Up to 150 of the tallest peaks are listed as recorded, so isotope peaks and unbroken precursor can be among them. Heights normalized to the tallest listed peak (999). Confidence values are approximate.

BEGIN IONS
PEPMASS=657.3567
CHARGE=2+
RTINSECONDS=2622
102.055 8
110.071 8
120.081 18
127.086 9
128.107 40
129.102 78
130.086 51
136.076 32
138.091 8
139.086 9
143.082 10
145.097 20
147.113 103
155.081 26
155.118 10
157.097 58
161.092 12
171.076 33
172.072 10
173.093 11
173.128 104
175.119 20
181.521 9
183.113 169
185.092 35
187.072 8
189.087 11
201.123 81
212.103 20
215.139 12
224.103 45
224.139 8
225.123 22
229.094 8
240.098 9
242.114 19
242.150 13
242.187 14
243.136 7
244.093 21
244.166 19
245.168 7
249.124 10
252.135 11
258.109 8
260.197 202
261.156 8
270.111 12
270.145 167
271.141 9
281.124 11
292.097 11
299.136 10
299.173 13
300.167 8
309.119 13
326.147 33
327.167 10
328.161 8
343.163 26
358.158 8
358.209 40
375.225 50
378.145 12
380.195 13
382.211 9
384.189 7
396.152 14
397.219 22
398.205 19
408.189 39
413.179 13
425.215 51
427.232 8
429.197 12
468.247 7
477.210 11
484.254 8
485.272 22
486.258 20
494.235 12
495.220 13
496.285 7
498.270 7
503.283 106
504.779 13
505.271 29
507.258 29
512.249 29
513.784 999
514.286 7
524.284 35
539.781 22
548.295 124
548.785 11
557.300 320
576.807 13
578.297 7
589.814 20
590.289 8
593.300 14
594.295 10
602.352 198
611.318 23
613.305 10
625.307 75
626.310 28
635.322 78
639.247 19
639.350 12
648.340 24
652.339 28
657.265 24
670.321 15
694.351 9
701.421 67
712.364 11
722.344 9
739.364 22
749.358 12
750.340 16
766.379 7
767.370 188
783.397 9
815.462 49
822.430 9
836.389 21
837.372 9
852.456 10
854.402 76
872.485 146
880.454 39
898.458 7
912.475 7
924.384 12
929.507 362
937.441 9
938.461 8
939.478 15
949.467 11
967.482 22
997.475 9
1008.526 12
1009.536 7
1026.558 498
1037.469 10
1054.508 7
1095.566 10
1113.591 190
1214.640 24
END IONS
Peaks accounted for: 147.113 [y1+ +K] | 260.197 [y2+ +I] | 375.225 [y3+ +D] | 503.283 [y4+ +Q] | 602.352 [y5+ +V] | 701.421 [y6+ +V] | 815.462 [y7+ +N] | 872.485 [y8+ +G] | 929.507 [y9+ +G] | 1026.558 [y10+ +P] | 513.784 [y10++] | 1113.591 [y11+ +S] | 557.300 [y11++] | 1214.640 [y12+ +T] | 201.123 [b2+ +VT] | 712.364 [b8+] | 1054.508 [b11+ +VQD] | 129.102 [y1-H2O+] | 130.086 [y1-NH3+] | 242.187 [y2-H2O+] | 485.272 [y4-H2O+] | 486.258 [y4-NH3+] | 912.475 [y9-NH3+] | 504.779 [y10-H2O++] | 505.271 [y10-NH3++] | 548.295 [y11-H2O++] | 548.785 [y11-NH3++] | 183.113 [b2-H2O+] | 270.145 [b3-H2O+] | 694.351 [b8-H2O+] | 173.128 [a2+] | 127.086 [internal PG-CO] | 155.081 [internal PG] | 157.097 [internal SP-CO] | 161.092 [internal TS-CO] | 171.076 [internal TS-H2O] | 172.072 [internal GN] | 185.092 [internal SP] | 189.087 [internal TS] | 212.103 [internal PGG] | 224.103 [internal SPG-H2O] | 229.094 [internal GGN] | 242.114 [internal SPG] | 244.093 [internal QD] | 271.141 [internal GNV] | 299.136 [internal SPGG] | 326.147 [internal PGGN] | 328.161 [internal GGNV] | 343.163 [internal VQD] | 425.215 [internal PGGNV] | 524.284 [internal PGGNVV] | 514.286 [y10++ isotope]
Possible peptides: {"VTSPGGNVVQDIK": 0.99}
Chemical formula: C56H96N16O20 | Monoisotopic mass: 1312.6987 Da | Error: +0.1 ppm | Explained intensity: 73% | Cleavages seen: 12 of 12 | Protein: GOLD domain-containing protein (KIW84_065528, A0A9D4WEX0) | Residues: 75-87 | Neutral mass: 1312.699 Da | Residues the ladder does not order: none

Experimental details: Sample source (organism): Lathyrus oleraceus. Conditions of this sample: material: chloroplast membrane fraction; extract: sucrose gradient membrane fraction, in-gel tryptic digest. Digestion was done with trypsin. Mass spectrometer used: Orbitrap Eclipse.